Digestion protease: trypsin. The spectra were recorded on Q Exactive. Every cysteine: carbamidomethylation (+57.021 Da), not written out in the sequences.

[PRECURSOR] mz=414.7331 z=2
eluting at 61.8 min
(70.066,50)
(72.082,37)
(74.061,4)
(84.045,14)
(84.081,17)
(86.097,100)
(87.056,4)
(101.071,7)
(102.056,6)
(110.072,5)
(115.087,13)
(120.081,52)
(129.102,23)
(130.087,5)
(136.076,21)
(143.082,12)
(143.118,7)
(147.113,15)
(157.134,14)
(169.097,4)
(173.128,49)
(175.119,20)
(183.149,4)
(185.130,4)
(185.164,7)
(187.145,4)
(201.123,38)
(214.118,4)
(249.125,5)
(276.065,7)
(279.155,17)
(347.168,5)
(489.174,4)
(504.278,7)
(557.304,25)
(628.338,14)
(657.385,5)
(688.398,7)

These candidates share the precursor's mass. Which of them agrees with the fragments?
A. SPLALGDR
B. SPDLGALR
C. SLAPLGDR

C; SLAPLGDR. Matched ions (b and y): 2 for A, 1 for B and 6 for C.

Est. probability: 90%
What each peak is:
mz,ion
175.119,y1
347.168,y3
557.304,y5
279.155,y5(2+)
628.338,y6
201.123,b2
173.128,a2
157.134,internal LA-CO
169.097,internal AP
185.130,internal LA
70.066,Imm-P
86.097,Imm-L/I